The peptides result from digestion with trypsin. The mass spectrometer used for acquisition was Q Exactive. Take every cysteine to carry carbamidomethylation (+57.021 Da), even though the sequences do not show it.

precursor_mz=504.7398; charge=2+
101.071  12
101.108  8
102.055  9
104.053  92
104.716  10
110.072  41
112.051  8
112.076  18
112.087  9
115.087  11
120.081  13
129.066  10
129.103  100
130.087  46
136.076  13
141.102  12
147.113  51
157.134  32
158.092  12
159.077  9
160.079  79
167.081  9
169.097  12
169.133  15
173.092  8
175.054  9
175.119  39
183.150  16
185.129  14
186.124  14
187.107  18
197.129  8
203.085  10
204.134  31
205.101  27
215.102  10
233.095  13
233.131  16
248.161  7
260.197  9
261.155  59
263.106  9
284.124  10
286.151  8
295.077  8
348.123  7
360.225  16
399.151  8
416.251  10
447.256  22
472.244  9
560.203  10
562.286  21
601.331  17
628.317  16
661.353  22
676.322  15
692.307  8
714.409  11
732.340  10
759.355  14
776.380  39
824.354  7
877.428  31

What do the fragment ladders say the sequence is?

The precursor has m/z 504.7398 and charge 2+, which gives a neutral mass of 1007.465 Da.

y series from the C-terminal end, starting value H2O + H+ (19.018):
y1 147.113: +128.095 = K
y2 204.134: +57.021 = G
y3 261.155: +57.021 = G
y4 360.225: +99.070 = V
y5 447.256: +87.031 = S
y6 562.286: +115.030 = D
y7 661.353: +99.067 = V
y8 776.380: +115.027 = D
y9 877.428: +101.048 = T
Mass difference, last y ion to MH+: 131.04 = M

The b series is read from the N-terminus and starts from a proton (1.007):
b2 233.095: +232.088 = possibly M + T
b3 348.123: +115.028 = D

So the match is MTDVDSVGGK, and its mass works out to 1007.459 Da.

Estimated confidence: fairly high, 90%
Assigned peaks: 129.103 y1-H2O; 104.053 immonium M; 261.155 y3; 147.113 y1; 130.087 y1-NH3; 776.380 y8; 204.134 y2; 877.428 y9; 205.101 a2; 661.353 y7; 447.256 y5; 562.286 y6; 187.107 y2-NH3; 360.225 y4; 759.355 y8-NH3; 186.124 y2-H2O; 233.095 b2; 215.102 int(DV); 101.108 immonium K; 348.123 b3